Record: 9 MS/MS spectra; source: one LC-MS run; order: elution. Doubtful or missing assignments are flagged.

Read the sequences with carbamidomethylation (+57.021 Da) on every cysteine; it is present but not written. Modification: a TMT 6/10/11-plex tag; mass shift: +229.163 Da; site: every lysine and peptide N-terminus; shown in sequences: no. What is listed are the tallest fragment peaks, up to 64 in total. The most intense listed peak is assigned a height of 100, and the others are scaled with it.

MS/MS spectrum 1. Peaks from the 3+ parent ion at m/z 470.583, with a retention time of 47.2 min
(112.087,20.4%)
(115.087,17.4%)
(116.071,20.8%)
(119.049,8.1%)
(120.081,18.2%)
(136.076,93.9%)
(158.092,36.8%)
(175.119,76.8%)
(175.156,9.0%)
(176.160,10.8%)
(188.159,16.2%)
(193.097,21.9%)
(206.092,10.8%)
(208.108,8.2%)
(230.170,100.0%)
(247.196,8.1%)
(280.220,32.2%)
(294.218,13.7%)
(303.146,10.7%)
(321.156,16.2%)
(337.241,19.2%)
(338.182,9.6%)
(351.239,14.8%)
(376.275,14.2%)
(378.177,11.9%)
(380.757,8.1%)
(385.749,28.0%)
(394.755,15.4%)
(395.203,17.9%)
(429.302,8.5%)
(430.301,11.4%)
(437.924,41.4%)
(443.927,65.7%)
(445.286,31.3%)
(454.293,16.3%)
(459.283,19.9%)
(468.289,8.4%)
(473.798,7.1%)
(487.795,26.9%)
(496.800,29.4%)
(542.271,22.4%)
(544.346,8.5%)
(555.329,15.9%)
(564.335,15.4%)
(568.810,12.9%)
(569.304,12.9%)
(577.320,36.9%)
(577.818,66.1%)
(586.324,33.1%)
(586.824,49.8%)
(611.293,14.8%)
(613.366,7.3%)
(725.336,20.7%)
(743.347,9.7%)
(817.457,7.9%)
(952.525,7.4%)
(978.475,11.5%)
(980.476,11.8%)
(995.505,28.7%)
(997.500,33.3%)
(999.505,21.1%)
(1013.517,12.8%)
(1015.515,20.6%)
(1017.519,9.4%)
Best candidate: KNS(+79.97)FGYR 99%
Peak identities:
175.119	y1
338.182	y2
395.203	y3
542.271	y4
294.218	b1++
351.239	b2++
158.092	y1-NH3
321.156	y2-NH3
378.177	y3-NH3
611.293	y5-H3PO4
725.336	y6-H3PO4
385.749	b3-H3PO4++
459.283	b4-H3PO4++
487.795	b5-H3PO4++
437.924	precursor-H3PO4+++
112.087	imm(R-NH3)
120.081	imm(F)
136.076	imm(Y)
230.170	intact tag

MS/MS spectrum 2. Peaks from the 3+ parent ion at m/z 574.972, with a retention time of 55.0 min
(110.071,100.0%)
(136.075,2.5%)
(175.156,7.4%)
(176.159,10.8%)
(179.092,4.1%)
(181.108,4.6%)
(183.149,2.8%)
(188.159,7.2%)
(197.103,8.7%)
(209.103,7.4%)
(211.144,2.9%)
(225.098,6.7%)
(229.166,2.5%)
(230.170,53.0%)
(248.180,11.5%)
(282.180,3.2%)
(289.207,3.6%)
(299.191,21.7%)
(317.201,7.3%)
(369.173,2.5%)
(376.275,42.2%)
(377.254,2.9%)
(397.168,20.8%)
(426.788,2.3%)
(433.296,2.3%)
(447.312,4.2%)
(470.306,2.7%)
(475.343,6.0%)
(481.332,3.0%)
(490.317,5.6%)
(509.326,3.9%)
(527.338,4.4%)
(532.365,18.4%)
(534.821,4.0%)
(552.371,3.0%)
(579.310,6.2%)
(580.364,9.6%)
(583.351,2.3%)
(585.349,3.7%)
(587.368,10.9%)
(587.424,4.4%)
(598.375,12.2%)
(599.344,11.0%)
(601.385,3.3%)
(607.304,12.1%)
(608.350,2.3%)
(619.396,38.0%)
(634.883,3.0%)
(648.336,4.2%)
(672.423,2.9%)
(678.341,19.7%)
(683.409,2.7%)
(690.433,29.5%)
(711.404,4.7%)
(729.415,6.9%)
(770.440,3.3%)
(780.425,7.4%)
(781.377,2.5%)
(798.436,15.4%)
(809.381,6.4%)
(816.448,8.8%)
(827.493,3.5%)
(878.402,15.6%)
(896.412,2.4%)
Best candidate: S(+79.97)PLAMSHASGVK 99%
Peak identities:
376.275	y1
475.343	y2
532.365	y3
619.396	y4
690.433	y5
827.493	y6
397.168	b1
607.304	b3
678.341	b4
809.381	b5
896.412	b6
601.385	y4-H2O
672.423	y5-H2O
509.326	b3-H3PO4
580.364	b4-H3PO4
711.404	b5-H3PO4
798.436	b6-H3PO4
878.402	b6-H2O
369.173	a1
579.310	a3
181.108	int(HA-CO)
183.149	int(PL-CO)
197.103	int(SH-CO)
209.103	int(HA)
211.144	int(PL)
225.098	int(SH)
282.180	int(PLA)
110.071	imm(H)
230.170	intact tag

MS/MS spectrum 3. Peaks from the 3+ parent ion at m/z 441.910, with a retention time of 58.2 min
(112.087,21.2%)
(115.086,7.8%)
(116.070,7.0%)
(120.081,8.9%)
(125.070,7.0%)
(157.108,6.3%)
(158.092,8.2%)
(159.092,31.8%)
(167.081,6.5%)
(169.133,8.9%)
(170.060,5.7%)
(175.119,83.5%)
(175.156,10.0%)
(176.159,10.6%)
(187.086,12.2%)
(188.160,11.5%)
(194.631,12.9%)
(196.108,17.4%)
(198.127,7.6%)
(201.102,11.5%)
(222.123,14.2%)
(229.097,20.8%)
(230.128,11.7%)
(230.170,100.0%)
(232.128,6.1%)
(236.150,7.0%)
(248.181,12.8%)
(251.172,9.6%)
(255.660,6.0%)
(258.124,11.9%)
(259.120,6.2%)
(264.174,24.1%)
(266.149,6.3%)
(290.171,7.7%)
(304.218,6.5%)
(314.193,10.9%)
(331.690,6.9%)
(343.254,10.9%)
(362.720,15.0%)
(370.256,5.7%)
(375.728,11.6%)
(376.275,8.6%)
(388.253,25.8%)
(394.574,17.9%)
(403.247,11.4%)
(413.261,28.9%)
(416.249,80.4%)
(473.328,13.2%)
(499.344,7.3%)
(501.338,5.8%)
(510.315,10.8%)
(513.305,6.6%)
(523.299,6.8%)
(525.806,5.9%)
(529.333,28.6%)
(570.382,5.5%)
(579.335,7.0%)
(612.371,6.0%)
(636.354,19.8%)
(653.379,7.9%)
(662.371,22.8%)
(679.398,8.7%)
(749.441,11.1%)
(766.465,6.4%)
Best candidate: WLTS(+79.97)PVRR 75%; alternatively WLT(+79.97)SPVRR 25%
Peak identities (first sequence):
175.119	y1
264.174	y4++
416.249	b1
529.333	b2
157.108	y1-H2O
158.092	y1-NH3
314.193	y2-NH3
413.261	y3-NH3
510.315	y4-NH3
255.660	y4-NH3++
612.371	b3-H2O
388.253	a1
501.338	a2
112.087	imm(R-NH3)
159.092	imm(W)
230.170	intact tag

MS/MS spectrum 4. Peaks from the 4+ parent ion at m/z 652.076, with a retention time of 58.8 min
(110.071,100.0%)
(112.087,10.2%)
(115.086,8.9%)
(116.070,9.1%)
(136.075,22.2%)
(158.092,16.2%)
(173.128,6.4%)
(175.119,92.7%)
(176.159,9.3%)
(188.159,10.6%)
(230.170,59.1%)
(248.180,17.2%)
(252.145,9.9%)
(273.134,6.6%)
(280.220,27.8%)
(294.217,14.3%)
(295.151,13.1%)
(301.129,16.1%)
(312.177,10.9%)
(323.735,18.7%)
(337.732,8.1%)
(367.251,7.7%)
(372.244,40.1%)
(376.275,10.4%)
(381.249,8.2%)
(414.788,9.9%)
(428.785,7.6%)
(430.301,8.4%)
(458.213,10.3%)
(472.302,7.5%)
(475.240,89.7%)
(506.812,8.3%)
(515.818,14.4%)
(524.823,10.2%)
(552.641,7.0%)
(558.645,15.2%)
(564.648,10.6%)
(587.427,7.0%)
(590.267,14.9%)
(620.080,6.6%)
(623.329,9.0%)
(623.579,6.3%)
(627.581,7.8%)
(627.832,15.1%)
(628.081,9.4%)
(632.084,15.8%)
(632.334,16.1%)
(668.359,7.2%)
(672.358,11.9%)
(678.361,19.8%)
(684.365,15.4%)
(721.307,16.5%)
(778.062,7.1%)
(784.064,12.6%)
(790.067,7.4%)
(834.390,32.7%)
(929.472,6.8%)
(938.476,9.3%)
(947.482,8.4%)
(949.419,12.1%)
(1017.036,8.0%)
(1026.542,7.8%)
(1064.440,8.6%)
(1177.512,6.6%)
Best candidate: KSS(+79.97)ISSISGRDDLMDYHR 80%; alternatively KSSIS(+79.97)SISGRDDLMDYHR 10%; alternatively KS(+79.97)SISSISGRDDLMDYHR 5%
Peak identities (first sequence):
175.119	y1
312.177	y2
475.240	y3
590.267	y4
721.307	y5
834.390	y6
949.419	y7
1064.440	y8
587.427	b1
294.217	b1++
337.732	b2++
158.092	y1-NH3
295.151	y2-NH3
458.213	y3-NH3
372.244	b3-H3PO4++
428.785	b4-H3PO4++
472.302	b5-H3PO4++
515.818	b6-H3PO4++
684.365	b9-H2O++
1017.036	b15-H3PO4++
627.581	precursor-H3PO4++++
273.134	int(YH-CO)
301.129	int(YH)
110.071	imm(H)
112.087	imm(R-NH3)
136.075	imm(Y)
230.170	intact tag
627.832	precursor-H3PO4++++ isotope
628.081	precursor-H3PO4++++ 2nd isotope

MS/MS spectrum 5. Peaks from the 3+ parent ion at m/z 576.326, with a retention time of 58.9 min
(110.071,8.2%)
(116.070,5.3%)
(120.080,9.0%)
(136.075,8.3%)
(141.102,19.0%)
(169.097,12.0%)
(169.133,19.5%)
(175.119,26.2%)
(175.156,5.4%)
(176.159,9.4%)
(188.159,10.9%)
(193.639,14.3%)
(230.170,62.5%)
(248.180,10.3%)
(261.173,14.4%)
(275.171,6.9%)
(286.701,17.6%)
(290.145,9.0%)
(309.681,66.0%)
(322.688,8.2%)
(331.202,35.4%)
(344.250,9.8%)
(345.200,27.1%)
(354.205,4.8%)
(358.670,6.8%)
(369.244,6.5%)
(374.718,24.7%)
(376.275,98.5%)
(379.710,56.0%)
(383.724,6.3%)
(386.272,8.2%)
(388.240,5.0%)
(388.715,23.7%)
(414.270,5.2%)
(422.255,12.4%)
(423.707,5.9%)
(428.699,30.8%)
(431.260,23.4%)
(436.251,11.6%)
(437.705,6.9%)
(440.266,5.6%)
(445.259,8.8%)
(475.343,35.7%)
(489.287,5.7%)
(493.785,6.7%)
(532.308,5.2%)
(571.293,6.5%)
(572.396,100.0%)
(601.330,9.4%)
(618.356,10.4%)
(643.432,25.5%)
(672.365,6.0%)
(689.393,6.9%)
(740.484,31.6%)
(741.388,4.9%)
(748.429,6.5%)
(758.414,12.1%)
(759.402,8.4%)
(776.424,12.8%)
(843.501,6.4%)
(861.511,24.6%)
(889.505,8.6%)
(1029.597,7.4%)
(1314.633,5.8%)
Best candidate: RYS(+79.97)ASLPAPVK 99%
Peak identities:
376.275	y1
475.343	y2
572.396	y3
286.701	y3++
643.432	y4
740.484	y5
386.272	b1
193.639	b1++
275.171	b2++
358.670	b3++
437.705	b5++
532.308	b2-NH3
618.356	b3-H3PO4
309.681	b3-H3PO4++
689.393	b4-H3PO4
345.200	b4-H3PO4++
776.424	b5-H3PO4
388.715	b5-H3PO4++
428.699	b5-H2O++
889.505	b6-H3PO4
445.259	b6-H3PO4++
493.785	b7-H3PO4++
141.102	int(PA-CO)
169.097	int(PA)
136.075	imm(Y)
230.170	intact tag

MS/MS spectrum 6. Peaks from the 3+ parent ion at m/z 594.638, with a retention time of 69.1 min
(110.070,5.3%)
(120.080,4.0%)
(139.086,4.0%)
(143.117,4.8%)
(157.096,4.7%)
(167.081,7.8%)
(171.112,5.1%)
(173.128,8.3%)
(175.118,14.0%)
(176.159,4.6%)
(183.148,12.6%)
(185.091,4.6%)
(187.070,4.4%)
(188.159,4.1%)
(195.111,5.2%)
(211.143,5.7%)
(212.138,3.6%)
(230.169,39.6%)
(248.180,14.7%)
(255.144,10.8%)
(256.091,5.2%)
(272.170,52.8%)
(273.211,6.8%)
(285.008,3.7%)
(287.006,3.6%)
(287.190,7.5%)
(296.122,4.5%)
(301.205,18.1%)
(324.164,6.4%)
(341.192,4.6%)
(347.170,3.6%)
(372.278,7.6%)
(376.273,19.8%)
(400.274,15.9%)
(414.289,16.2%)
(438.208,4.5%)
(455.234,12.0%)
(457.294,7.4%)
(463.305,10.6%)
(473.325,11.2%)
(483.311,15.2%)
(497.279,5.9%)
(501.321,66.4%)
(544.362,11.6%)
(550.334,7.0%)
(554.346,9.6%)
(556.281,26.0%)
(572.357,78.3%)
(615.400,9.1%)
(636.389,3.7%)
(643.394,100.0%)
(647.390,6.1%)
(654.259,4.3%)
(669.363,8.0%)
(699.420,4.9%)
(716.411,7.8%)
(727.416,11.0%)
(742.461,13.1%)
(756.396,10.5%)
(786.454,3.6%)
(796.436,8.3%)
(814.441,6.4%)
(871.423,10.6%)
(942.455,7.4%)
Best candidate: ALSAAVADSLTNS(+79.97)PR 99%
Peak identities:
175.118	y1
272.170	y2
654.259	y5
301.205	b1
414.289	b2
501.321	b3
572.357	b4
643.394	b5
742.461	b6
255.144	y2-NH3
341.192	y3-H3PO4
455.234	y4-H3PO4
556.281	y5-H3PO4
669.363	y6-H3PO4
756.396	y7-H3PO4
871.423	y8-H3PO4
942.455	y9-H3PO4
483.311	b3-H2O
554.346	b4-H2O
273.211	a1
473.325	a3
544.362	a4
615.400	a5
143.117	int(AV-CO)
171.112	int(AV)
187.070	int(AD)
230.169	intact tag

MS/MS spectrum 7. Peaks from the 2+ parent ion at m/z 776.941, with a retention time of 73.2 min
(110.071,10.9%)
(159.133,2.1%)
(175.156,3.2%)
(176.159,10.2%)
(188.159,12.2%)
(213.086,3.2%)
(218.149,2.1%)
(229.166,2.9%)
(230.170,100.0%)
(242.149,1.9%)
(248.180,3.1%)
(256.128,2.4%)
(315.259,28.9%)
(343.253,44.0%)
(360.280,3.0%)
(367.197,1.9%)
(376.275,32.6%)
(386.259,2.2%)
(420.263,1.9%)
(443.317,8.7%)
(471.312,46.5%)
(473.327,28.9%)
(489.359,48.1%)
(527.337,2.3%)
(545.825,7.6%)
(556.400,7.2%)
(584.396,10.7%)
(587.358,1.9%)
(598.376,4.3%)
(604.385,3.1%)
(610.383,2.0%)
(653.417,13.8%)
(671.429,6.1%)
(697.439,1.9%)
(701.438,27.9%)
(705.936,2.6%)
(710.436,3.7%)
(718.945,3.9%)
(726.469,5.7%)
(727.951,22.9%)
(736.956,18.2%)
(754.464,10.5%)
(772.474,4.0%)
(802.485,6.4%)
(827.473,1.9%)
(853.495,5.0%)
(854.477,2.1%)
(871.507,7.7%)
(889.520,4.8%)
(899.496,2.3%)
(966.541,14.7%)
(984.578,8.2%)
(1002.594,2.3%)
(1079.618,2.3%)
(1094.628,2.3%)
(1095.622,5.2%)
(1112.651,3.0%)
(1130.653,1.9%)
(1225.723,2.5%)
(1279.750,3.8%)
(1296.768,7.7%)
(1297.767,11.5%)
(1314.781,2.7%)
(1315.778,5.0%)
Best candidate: LQIS(+79.97)TPDIK 65%; alternatively LQIST(+79.97)PDIK 30%
Peak identities (first sequence):
376.275	y1
489.359	y2
604.385	y3
701.438	y4
802.485	y5
343.253	b1
471.312	b2
584.396	b3
587.358	y3-NH3
871.507	y6-H3PO4
1112.651	y8-H3PO4
653.417	b4-H3PO4
754.464	b5-H3PO4
966.541	b7-H3PO4
1079.618	b8-H3PO4
315.259	a1
443.317	a2
556.400	a3
727.951	precursor-H3PO4++
213.086	int(PD)
242.149	int(QI)
230.170	intact tag

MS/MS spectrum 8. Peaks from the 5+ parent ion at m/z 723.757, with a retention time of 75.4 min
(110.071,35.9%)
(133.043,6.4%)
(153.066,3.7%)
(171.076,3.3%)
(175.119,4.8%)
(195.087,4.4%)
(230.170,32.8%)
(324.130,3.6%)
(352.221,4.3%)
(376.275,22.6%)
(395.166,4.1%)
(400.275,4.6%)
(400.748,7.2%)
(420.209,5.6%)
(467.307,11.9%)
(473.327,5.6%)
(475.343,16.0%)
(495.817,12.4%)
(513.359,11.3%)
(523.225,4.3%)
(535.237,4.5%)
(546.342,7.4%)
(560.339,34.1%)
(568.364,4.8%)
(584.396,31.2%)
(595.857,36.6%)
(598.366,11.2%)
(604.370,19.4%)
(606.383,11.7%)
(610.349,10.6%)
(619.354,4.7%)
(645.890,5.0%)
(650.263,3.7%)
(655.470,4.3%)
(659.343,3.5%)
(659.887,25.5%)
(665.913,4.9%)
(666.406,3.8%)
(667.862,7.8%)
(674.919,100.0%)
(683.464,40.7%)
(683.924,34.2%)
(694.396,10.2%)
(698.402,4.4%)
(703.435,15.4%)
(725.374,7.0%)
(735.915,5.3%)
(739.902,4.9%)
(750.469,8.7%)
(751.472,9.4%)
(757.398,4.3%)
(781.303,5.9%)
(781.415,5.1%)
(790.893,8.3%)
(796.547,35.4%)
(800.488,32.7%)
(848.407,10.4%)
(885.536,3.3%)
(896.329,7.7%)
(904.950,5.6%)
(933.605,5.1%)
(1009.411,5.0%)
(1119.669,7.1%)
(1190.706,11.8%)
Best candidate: LGLAVIHGEAQCTELDMDDGRHS(+79.97)PPMVK 99%
Peak identities:
376.275	y1
475.343	y2
606.383	y3
703.435	y4
352.221	y4++
800.488	y5
400.748	y5++
659.343	y9++
400.275	b2
513.359	b3
584.396	b4
683.464	b5
796.547	b6
933.605	b7
467.307	b7++
495.817	b8++
1119.669	b9
560.339	b9++
1190.706	b10
595.857	b10++
659.887	b11++
739.902	b12++
610.349	y9-H3PO4++
667.862	y10-H3PO4++
725.374	y11-H3PO4++
790.893	y12-H3PO4++
848.407	y13-H3PO4++
904.950	y14-H3PO4++
781.415	b13-H2O++
655.470	a5
195.087	int(HG)
324.130	int(HGE)
395.166	int(HGEA)
110.071	imm(H)
133.043	imm(C(cam))
230.170	intact tag

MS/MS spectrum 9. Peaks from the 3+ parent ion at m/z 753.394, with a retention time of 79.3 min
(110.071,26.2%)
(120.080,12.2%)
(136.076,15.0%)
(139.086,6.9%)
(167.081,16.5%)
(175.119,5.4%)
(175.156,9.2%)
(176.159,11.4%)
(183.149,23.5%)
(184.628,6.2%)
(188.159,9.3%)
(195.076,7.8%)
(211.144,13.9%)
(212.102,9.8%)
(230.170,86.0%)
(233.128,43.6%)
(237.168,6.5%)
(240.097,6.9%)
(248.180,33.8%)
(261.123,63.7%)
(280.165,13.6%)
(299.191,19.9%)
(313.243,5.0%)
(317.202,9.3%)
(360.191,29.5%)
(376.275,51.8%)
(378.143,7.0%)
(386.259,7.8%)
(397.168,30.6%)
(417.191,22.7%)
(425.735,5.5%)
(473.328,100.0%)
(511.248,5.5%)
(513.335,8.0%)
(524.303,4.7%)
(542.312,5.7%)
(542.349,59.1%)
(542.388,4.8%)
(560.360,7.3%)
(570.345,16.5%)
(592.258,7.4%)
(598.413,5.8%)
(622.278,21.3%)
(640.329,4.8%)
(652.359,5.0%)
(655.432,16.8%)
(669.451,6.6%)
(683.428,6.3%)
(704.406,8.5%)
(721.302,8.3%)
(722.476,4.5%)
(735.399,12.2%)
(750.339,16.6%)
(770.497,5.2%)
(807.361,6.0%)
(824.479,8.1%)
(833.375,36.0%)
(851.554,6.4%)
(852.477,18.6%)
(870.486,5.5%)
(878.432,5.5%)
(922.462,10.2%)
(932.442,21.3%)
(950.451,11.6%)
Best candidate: S(+79.97)PQQTVPYVVPLS(+79.97)PK 95%
Peak identities:
376.275	y1
473.328	y2
237.168	y2++
640.329	y3
425.735	y5++
397.168	b1
622.278	b3
750.339	b4
950.451	b6
542.349	y3-H3PO4
655.432	y4-H3PO4
735.399	y4-H2O
851.554	y6-H3PO4
524.303	b3-H3PO4
652.359	b4-H3PO4
833.375	b5-H2O
852.477	b6-H3PO4
932.442	b6-H2O
922.462	a6
183.149	int(PL-CO)
211.144	int(PL)
233.128	int(PY-CO)
261.123	int(PY)
360.191	int(VPY)
378.143	int(PLS(+79.97))
136.076	imm(Y)
230.170	intact tag

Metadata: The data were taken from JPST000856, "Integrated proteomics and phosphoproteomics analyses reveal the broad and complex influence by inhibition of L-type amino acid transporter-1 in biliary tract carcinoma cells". Biological source: Homo sapiens. Recorded for this sample: strain: KKU-213; material: biliary tract cancer cells; extract: IMAC phosphopeptide enrichment. Proteins were subjected to digestion with trypsin. The spectra were recorded on Q Exactive.